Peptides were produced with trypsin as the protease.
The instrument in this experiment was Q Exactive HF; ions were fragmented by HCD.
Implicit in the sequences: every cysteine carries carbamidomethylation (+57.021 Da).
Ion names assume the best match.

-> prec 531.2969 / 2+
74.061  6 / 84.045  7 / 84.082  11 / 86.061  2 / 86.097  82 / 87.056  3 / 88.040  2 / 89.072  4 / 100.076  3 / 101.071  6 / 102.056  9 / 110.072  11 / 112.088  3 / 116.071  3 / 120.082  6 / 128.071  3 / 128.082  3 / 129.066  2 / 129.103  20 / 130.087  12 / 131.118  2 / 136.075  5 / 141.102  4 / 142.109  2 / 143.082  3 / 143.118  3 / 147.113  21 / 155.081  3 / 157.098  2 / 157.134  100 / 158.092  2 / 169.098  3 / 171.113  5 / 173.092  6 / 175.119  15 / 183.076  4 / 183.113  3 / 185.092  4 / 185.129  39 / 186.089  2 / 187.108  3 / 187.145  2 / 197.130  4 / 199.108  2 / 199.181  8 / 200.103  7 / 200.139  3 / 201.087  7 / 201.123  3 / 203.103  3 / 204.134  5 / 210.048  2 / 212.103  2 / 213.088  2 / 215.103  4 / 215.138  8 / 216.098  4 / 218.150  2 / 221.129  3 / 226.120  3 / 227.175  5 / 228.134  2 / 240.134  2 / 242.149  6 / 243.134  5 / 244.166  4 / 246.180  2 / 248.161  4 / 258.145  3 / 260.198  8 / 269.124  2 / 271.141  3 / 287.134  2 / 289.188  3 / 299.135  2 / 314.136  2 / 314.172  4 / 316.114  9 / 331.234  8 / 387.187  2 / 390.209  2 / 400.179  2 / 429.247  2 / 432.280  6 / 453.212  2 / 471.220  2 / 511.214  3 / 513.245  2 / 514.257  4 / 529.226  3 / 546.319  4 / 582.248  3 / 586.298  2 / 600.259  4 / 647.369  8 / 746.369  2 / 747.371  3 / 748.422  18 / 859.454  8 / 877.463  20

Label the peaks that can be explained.
immonium T 74.061 | immonium E-H2O 84.045 | immonium K-NH3 84.082 | immonium L/I 86.097 | immonium N 87.056 | immonium E 102.056 | y1-H2O 129.103 | y1-NH3 130.087 | y1 147.113 | internal TA-H2O 155.081 | a2 157.134 | internal TA 173.092 | internal TT-H2O 185.092 | b2 185.129 | internal TT 203.103 | internal LE-CO 215.138 | internal TN 216.098 | internal LE 243.134 | y2 260.198 | internal NTA-H2O 269.124 | internal NTA 287.134 | b3 314.172 | y3 331.234 | y4 432.280 | y5 546.319 | y6 647.369 | y7 748.422 | y8-H2O 859.454 | y8 877.463

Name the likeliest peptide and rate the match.
1. ALETTNTALK (99%)

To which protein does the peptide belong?
Rootletin-like coiled-coil domain-containing protein (lfi-1, A0A5E4LWV7, Caenorhabditis elegans), residues 1326 to 1335.

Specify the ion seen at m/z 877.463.
m/z: 877.463 | Ion: y8 | Description: the last 8 residues (ETTNTALK), charge 1+

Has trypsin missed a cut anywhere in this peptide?
No, none.

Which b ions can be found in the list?
b2 and b3.